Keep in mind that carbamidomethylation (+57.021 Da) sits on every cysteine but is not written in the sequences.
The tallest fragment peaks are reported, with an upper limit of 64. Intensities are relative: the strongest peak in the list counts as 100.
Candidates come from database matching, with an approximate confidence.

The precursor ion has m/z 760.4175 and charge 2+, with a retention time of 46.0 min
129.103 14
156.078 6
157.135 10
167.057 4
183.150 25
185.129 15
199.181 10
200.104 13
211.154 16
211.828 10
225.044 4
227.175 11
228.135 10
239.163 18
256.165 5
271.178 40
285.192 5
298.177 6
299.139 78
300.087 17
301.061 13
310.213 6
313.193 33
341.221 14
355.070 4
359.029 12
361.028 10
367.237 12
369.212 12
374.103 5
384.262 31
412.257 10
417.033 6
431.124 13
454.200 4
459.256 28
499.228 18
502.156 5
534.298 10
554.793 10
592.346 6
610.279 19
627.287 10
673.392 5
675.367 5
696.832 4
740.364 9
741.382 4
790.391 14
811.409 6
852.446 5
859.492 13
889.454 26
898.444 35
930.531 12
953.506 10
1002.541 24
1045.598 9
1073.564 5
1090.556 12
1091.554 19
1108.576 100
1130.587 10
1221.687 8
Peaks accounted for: y1+ at 156.078, a2+ at 157.135, b2+ at 185.129, internal-AAG at 200.104, internal-AGV at 228.135, b3+ at 256.165, internal-PIS at 298.177, internal-VPI at 310.213, internal-GVPI at 367.237, internal-PISA at 369.212, a5+ at 384.262, b5+ at 412.257, y4+ at 499.228, y10++ at 554.793, y5+ at 627.287, y7+ at 811.409, y8+ at 898.444, y10-NH3+ at 1091.554, y10+ at 1108.576
Interpretation: IAAGVPISAIQNQTH - firm
Modified residues: none | Formula: C66H110N20O21 | Theoretical neutral mass: 1518.8154 Da | Precursor mass error: +3.3 ppm | Explained intensity: 35% | Protein's organism: Brucella abortus | Cleavage: one end was not made by the enzyme | Residues the ladder does not order: I1-A2, G4-V5, P6-I7, A9-I10, N12-T14

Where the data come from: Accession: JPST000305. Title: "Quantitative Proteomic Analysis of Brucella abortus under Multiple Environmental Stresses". The material is from Brucella abortus. Recorded for this sample: strain: 104-M; material: cells. Proteins were cut into peptides with trypsin. The spectra were recorded on Q Exactive.